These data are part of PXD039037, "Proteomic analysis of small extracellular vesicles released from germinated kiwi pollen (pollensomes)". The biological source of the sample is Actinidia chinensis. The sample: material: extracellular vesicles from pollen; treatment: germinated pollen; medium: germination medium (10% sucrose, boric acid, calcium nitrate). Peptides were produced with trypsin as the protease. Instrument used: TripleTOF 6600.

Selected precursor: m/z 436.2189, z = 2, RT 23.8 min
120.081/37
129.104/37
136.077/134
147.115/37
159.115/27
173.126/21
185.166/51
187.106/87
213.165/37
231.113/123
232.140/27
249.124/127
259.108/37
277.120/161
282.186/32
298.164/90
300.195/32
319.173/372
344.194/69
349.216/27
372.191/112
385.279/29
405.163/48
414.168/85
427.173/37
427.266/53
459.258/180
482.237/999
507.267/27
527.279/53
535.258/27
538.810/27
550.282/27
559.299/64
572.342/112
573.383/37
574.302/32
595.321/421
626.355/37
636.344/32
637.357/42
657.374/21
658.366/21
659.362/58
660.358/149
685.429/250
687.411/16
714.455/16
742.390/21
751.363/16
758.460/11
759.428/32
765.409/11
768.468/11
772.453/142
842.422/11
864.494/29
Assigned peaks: {"y2": 232.140, "y3": 319.173, "y4": 482.237, "y5": 595.321, "y5²⁺": 298.164, "y6": 742.390, "b2": 277.120, "b2-H2O": 259.108, "b3-H2O": 372.191, "b4-H2O": 535.258, "a2": 249.124, "imm F": 120.081, "imm Y": 136.077}
Candidates, best first:
1. EFIYSGR - firm, 99%
Modifications: none
Calculated monoisotopic mass: 870.4236 Da
Share of listed intensity explained: 53%
Backbone bonds with an ion: 5 of 6
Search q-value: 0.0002